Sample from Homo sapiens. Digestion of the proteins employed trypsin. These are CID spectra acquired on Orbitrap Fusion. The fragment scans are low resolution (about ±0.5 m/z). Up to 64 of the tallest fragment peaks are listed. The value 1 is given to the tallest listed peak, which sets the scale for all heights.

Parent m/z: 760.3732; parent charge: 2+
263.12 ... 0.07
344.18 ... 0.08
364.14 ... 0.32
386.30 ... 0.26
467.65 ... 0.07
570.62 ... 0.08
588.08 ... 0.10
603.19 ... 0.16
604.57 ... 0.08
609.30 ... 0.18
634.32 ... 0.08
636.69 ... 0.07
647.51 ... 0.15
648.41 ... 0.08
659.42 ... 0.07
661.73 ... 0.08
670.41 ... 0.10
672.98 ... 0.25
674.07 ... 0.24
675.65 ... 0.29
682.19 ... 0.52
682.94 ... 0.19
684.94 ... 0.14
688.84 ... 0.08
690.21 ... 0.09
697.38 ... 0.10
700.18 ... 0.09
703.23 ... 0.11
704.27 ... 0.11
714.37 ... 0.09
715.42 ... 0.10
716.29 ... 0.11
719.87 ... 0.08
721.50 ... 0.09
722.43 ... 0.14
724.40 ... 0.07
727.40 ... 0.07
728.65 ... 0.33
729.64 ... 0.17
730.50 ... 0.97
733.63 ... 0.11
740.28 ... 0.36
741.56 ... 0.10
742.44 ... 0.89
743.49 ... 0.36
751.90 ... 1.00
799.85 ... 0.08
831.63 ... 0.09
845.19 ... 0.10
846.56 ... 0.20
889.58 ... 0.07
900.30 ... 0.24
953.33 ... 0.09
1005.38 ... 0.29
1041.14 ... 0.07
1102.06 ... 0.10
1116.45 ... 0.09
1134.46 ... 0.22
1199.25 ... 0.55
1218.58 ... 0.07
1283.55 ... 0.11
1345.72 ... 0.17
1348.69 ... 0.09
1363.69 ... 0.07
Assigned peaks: 603.19 y4; 845.19 y7; 1005.38 y8; 1134.46 y9; 386.30 b1; 846.56 b5; 609.30 b8^2; 1345.72 b9; 1116.45 y9-18; 714.37 b4-18; 715.42 b4-17; 900.30 b6-17; 647.51 a3; 889.58 a6
Best candidate: [TMT6plex]-REC[Carbamidomethyl]GNAHYQR
Est. probability: 99%
Not ruled out: none
Modified residues: a TMT 6/10/11-plex tag on the N-terminus and carbamidomethylation on C3
Theoretical neutral mass: 1518.7313 Da
Mass error: +0.4 ppm
Backbone bonds with an ion: 7 of 9
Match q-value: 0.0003
Source protein: Peptidyl-prolyl cis-trans isomerase FKBP8 (FKBP8, Q14318)
Neutral mass: 1518.732 Da
Stretches of unproven order: G4-N5, H7-Y8